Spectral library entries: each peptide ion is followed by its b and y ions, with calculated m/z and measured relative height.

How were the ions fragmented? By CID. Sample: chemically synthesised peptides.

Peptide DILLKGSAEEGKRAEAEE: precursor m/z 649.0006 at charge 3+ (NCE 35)
229.118 160 b2
277.103 23 y2
292.194 5 b5 2+
342.202 259 b3
348.140 24 y3
364.221 5 b7 2+
416.712 6 y7 2+
445.222 106 y8 2+
455.286 76 b4
464.261 8 b9 2+
477.183 14 y4
509.744 195 y9 2+
548.220 26 y5
557.293 31 b11 2+
583.381 31 b5
609.784 45 y11 2+
621.340 26 b12 2+
640.403 241 b6
653.299 14 y12 2+
681.810 883 y13 2+
699.391 66 b13 2+
704.321 71 y6
727.435 38 b7
734.910 43 b14 2+
745.858 999 y14 2+
798.472 27 b8
799.431 162 b15 2+
802.400 838 y15 2+
832.416 25 y7
834.949 214 b16 2+
858.942 769 y16 2+
889.437 73 y8
899.471 423 b17 2+
915.484 8 y17 2+
927.515 53 b9
1018.480 29 y9
1056.557 32 b10
1113.579 7 b11
1147.523 9 y10
1218.560 6 y11
1241.674 2 b12
1305.592 3 y12
1362.613 16 y13

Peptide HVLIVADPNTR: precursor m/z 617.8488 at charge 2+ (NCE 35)
175.119 5 y1
237.135 301 b2
276.167 8 y2
317.208 2 b6 2+
350.219 131 b3
386.701 1 y7 2+
423.248 7 b8 2+
443.243 8 y8 2+
463.303 257 b4
480.269 6 b9 2+
487.262 902 y4
499.785 5 y9 2+
549.319 13 y10 2+
562.371 252 b5
602.289 151 y5
633.408 113 b6
673.326 278 y6
748.435 637 b7
772.395 451 y7
845.488 6 b8
885.479 328 y8
959.531 2 b9
998.563 999 y9
1060.579 9 b10
1097.631 58 y10

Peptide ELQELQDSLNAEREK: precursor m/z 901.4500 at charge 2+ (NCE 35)
276.155 13 y2
371.193 71 b3
430.235 1 y7 2+
432.257 149 y3
473.751 9 y8 2+
500.235 70 b4
531.265 5 y9 2+
561.299 80 y4
595.294 146 y10 2+
613.319 102 b5
632.336 172 y5
651.836 155 y11 2+
716.357 127 y12 2+
741.378 48 b6
746.379 248 y6
763.876 35 b13 2+
780.387 160 y13 2+
828.397 40 b14 2+
836.929 188 y14 2+
856.405 177 b7
859.463 112 y7
943.437 24 b8
946.495 999 y8
1056.521 26 b9
1061.522 436 y9
1170.564 23 b10
1189.581 444 y10
1241.601 32 b11
1302.665 244 y11
1370.643 37 b12
1431.707 117 y12
1526.745 57 b13
1559.766 13 y13
1655.787 64 b14
1672.850 2 y14

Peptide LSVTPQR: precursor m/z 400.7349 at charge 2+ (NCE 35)
175.119 265 y1
201.123 508 b2
251.143 7 y4 2+
300.192 188 b3
300.677 188 y5 2+
303.178 18 y2
344.193 21 y6 2+
401.239 1 b4
498.292 4 b5
501.278 679 y4
600.346 999 y5
626.351 15 b6
687.378 170 y6

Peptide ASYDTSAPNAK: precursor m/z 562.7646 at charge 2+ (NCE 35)
159.076 2 b2
218.150 18 y2
294.161 2 y6 2+
322.140 25 b3
332.193 22 y3
344.685 6 y7 2+
429.246 999 y4
437.167 282 b4
483.730 579 y9 2+
500.283 498 y5
527.246 99 y10 2+
538.214 374 b5
587.315 586 y6
625.246 168 b6
688.362 484 y7
696.284 367 b7
793.336 6 b8
803.389 406 y8
907.379 23 b9
966.453 213 y9
978.416 51 b10
1053.485 6 y10